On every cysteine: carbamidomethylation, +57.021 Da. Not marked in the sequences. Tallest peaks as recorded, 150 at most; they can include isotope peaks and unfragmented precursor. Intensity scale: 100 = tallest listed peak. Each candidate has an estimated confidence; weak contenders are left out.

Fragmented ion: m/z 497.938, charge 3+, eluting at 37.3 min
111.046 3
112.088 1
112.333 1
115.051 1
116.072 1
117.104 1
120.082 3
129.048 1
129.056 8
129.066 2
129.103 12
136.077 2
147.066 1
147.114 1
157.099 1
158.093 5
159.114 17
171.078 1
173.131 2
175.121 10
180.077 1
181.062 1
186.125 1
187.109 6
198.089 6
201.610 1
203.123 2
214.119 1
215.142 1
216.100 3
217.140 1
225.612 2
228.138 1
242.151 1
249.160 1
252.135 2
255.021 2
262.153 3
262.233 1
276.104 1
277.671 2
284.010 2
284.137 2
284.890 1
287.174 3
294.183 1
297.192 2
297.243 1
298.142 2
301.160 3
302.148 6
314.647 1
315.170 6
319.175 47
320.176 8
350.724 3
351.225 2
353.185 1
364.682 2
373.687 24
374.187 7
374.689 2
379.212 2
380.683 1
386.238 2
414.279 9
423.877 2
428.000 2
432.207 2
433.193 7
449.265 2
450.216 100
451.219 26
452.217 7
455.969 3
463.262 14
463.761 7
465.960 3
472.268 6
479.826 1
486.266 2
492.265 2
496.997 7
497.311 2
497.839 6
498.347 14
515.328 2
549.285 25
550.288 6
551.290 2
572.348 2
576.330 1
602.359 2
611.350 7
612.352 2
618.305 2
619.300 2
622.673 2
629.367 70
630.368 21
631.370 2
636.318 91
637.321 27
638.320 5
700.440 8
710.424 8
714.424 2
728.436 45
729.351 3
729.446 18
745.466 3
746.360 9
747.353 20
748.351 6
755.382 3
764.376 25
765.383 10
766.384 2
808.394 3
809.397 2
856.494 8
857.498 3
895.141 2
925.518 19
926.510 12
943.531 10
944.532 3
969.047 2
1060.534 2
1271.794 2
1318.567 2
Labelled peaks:
175.121	y1
262.153	y2
319.175	y3
450.216	y4
225.612	y4++
549.285	y5
636.318	y6
764.376	y7
515.328	b5
572.348	b6
629.367	b7
728.436	b8
856.494	b9
943.531	b10
472.268	b10++
158.093	y1-NH3
302.148	y3-NH3
432.207	y4-H2O
433.193	y4-NH3
618.305	y6-H2O
746.360	y7-H2O
747.353	y7-NH3
373.687	y7-H2O++
1060.534	y11-H2O
297.192	b3-H2O
249.160	b5-H2O++
277.671	b6-H2O++
611.350	b7-H2O
710.424	b8-H2O
925.518	b10-H2O
926.510	b10-NH3
463.262	b10-H2O++
700.440	a8
492.265	p-NH3+++
115.051	internal GG
129.103	internal GV-CO
157.099	internal GV
159.114	internal SV-CO
187.109	internal SV
198.089	internal QS-H2O
214.119	internal GGV
216.100	internal QS
228.138	internal VQ
276.104	internal MGS
315.170	internal VQS
112.088	Imm-R-NH3
320.176	y3 13C
374.187	y7-H2O++ 13C
374.689	y7-H2O++ 13C2
451.219	y4 13C
463.761	b10-H2O++ 13C
550.288	y5 13C
551.290	y5 13C2
612.352	b7-H2O 13C
630.368	b7 13C
631.370	b7 13C2
637.321	y6 13C
638.320	y6 13C2
729.446	b8 13C
748.351	y7-NH3 13C
765.383	y7 13C
766.384	y7 13C2
857.498	b9 13C
944.532	b10 13C
Ranking:
  KSVVTGGVQSVMGSR: 99%
Backbone bonds with an ion: 10 of 14
Species: Homo sapiens
Order not fixed by the main ion series: K1-T5

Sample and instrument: The sample analysed here came from Homo sapiens. Note that fragmentation was by HCD.